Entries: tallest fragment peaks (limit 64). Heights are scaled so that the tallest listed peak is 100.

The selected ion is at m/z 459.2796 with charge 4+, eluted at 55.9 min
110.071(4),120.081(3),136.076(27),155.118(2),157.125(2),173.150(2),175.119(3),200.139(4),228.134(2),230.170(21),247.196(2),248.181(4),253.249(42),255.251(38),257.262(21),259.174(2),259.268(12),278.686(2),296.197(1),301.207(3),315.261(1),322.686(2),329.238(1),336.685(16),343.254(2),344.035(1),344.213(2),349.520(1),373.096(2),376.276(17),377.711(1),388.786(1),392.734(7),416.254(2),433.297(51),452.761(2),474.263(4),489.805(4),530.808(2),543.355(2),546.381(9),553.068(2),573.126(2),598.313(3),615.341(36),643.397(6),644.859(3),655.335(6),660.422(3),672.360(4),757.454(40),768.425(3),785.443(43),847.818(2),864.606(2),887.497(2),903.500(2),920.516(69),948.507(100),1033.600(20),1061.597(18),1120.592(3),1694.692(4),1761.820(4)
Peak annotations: y1 +K(+229.16) (376.276), y2 +G (433.297), y3 +L (546.381), y4 +N (660.422), b3 +(+229.16)-RND (615.341), b4 +G (672.360), b4(2+) (336.685), b5 +I (785.443), b6 +Y (948.507), b7 +I (1061.597), b9(2+) +IN (644.859), y4-NH3 (643.397), b3-NH3 (598.313), b4-NH3 (655.335), b5-NH3 (768.425), a5 (757.454), a6 (920.516), a7 (1033.600), int IN-CO (200.139), int IN (228.134), imm. Y (136.076), tag ion (230.170)
Rank 1: (+229.16)-RNDGIYIINLGK(+229.16) (0.99)
Formula: C77[13C]8H142N20[15N]2O22
Monoisotopic mass: 1833.0878 Da
Error: +0.8 ppm
Matched intensity: 71%
Bonds covered: 9 of 11
Precursor neutral mass: 1833.089 Da

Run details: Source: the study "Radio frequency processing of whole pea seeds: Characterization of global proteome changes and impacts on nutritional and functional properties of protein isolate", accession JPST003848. The biological material was derived from Lathyrus oleraceus subsp. oleraceus. The sample: material: seed protein isolate. Digestion enzyme: trypsin. Spectra from Q Exactive.